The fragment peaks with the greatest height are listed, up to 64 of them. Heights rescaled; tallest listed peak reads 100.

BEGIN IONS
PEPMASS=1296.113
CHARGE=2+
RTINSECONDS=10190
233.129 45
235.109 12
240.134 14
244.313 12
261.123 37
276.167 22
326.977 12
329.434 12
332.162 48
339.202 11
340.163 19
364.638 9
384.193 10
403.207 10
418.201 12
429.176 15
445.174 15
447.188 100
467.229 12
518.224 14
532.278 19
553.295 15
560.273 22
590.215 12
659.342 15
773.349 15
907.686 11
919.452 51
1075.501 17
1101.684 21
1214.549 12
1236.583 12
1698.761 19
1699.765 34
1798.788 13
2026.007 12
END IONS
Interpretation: YAPYADLVWFETSEPSMEEAKK
Probability correct: 85%
Other candidates: n/a
Chemical formula: C119H171N25O38S | Theoretical neutral mass: 2590.1938 Da | Intensity explained: 46% | Bond coverage: 6 of 21 | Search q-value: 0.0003 | Stretches of unproven order: Y4-V8, W9-E11, T12-E14, P15-K22
Peak assignments:
ion	m/z
b2	235.109
b3	332.162
int(EPSM)	445.174
int(PYAD)	447.188
int(PYADL)	560.273
int(PYADLV)	659.342
y8	919.452
y21(2+)	1214.549
y11	1236.583
y14	1698.761
y14+i	1699.765

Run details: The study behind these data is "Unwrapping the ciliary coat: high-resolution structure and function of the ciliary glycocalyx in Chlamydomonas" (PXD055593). The biological source of the sample is Chlamydomonas reinhardtii. Sample conditions: strain: M32; genotype: wild type; material: isolated cilia. Enzyme: trypsin. Fragmentation was carried out by HCD, with Q Exactive HF as the instrument.